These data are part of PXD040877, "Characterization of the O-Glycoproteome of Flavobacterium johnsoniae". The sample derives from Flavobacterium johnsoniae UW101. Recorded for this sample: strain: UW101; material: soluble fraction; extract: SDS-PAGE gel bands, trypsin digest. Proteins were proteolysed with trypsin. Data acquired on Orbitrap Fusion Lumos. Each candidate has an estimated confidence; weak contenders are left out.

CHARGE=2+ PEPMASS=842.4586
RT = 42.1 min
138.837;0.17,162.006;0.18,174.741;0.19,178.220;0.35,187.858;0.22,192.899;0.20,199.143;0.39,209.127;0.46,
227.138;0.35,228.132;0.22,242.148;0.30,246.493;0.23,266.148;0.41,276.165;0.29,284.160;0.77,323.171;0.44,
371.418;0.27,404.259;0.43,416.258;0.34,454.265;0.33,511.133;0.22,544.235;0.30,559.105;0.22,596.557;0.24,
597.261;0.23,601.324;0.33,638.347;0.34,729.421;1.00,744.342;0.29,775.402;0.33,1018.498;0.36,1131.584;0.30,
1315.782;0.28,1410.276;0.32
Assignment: [Acetyl]-ALGLGVLGWHSYLQK
Confidence: more likely than not, 65%
Also possible: n/a
Precursor neutral mass: 1682.903 Da
Matched peaks:
199.143,a(2)
209.127,b(2)-H2O
227.138,b(2)
228.132,int. GLG
266.148,b(3)-H2O
284.160,b(3)
454.265,b(5)
638.347,y(5)
775.402,y(6)
1018.498,y(8)
1131.584,y(9)